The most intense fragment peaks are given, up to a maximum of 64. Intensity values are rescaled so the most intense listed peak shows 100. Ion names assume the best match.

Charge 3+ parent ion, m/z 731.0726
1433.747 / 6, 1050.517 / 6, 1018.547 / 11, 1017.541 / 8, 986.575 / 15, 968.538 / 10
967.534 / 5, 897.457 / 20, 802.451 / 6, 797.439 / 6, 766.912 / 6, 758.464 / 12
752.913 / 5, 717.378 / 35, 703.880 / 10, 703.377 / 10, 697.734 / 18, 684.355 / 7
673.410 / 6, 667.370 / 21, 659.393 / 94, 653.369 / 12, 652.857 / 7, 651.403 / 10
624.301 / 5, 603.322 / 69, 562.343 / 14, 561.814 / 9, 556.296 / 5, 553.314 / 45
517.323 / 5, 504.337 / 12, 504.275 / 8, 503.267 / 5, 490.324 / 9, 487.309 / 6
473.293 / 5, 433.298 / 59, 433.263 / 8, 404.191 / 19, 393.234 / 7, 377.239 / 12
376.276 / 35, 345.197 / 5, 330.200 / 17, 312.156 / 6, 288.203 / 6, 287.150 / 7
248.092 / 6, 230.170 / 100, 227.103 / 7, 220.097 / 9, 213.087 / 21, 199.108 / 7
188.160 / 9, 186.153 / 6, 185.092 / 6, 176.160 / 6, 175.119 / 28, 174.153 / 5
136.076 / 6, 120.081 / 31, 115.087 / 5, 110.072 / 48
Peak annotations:
ion	m/z
y1 +K(tmt)	376.276
y2 +G	433.298
y3 +E	562.343
y4 +P	659.393
y4++	330.200
y5 +V	758.464
y7 +VE	986.575
b1 +(tmt)-F	377.239
b7++	603.322
b8++ +V	652.857
b9 +E	1433.747
b9++	717.378
b10++ +V	766.912
int PE-CO	199.108
int PE	227.103
int LK(succ)DV	556.296
immonium F	120.081
intact tag	230.170
Call: (tmt)-FRESLK(succ)DVEVPEGK(tmt) - very likely, 85%
Molecular formula: C92[13C]8H161N21[15N]2O31; Theoretical neutral mass: 2190.1938 Da; Matched intensity: 52%; Bonds covered: 8 of 13; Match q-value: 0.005; Source protein: Obscurin (Obscn, A2AAJ9); Order not fixed by the main ion series: R2-D7

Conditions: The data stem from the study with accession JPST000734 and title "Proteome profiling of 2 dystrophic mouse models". Sample origin: Mus musculus. Experimental condition: strain: C57BL/6 background; material: tibialis anterior muscle; health: mixed: healthy and Duchenne muscular dystrophy models; time: 16 weeks of age; multiplexed genotypes: wild type, mdx, mdx52 (3 mice each); fraction: IEF fraction 33. Protease: trypsin. Note that the data were acquired on Q Exactive with HCD fragmentation.